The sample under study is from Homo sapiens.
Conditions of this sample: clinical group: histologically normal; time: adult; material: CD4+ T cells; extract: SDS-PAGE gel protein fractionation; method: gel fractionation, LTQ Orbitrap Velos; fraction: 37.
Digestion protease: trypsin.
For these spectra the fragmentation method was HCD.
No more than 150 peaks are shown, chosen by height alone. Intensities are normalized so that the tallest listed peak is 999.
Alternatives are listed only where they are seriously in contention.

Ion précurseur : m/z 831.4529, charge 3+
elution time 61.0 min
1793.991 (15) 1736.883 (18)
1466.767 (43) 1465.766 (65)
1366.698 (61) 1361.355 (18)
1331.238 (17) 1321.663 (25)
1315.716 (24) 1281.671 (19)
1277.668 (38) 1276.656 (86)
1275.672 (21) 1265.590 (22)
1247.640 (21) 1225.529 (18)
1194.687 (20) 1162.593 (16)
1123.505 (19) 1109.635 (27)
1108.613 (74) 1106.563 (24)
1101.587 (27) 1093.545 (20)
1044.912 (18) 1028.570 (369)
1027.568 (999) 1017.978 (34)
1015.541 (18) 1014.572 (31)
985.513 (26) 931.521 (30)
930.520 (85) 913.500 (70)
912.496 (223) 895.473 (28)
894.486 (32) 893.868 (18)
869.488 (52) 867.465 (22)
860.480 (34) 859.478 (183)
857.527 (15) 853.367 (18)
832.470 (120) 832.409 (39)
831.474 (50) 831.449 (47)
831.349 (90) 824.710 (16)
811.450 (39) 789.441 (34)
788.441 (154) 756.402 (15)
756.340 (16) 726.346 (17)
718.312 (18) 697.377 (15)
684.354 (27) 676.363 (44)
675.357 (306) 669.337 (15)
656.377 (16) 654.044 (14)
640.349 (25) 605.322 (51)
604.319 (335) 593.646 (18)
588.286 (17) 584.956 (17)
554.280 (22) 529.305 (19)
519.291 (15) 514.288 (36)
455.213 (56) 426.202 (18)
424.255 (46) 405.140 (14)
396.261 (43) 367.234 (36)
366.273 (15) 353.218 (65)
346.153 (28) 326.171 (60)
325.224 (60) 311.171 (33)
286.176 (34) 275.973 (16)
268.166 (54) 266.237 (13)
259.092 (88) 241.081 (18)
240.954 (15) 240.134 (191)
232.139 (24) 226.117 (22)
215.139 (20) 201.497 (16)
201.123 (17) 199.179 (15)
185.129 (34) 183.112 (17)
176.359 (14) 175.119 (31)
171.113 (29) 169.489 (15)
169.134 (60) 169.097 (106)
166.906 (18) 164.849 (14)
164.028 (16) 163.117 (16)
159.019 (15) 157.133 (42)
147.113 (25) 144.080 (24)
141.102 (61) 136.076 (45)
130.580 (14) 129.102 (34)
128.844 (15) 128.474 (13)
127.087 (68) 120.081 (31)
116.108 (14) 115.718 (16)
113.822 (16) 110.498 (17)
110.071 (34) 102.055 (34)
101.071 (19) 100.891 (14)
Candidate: (carb)-LEFLHKTPVEEVPAAIAPFQGR
Match confidence: 98%
Formula: C115H178N30O32
Theoretical neutral mass: 2491.3223 Da
Precursor mass error: +5.8 ppm
Intensity explained: 67%
Bonds covered: 12 of 21
Protein's organism: Homo sapiens
Observed mass: 2491.337 Da
Assigned peaks: y(10) (1027.568) | y(10) isotope (1028.570) | y(5) (604.319) | y(6) (675.357) | b(7) (912.496) | int(PAA) (240.134) | y(8) (859.478) | y(7) (788.441) | int(PA) (169.097) | int(EE) (259.092) | y(9) (930.520) | b(9) (1108.613) | b(7) isotope (913.500) | int(PAAI) (353.218) | b(12) (1465.766) | int(PA-CO) (141.102) | b(11) (1366.698) | int(PVE) (326.171) | int(PVEE) (455.213) | int(VPA) (268.166) | y(5) isotope (605.322) | p 3+ (831.449) | int(PAAIA) (424.255) | y(6) isotope (676.363) | b(12) isotope (1466.767) | int(AI-CO) (157.133) | b(6) (811.450) | y(10) 2+ (514.288) | y(7) isotope (789.441) | Imm-H (110.071) | y(8) isotope (860.480) | Imm-E (102.055) | int(AI) (185.129) | a(1) (129.102) | b(7)-H2O (894.486) | y(1) (175.119) | Imm-F (120.081) | y(9) isotope (931.521) | b(7)-NH3 (895.473) | y(13)-NH3 2+ (684.354) | y(2) (232.139) | int(PVEEV) (554.280) | Imm-Q (101.071) | int(EE-H2O) (241.081)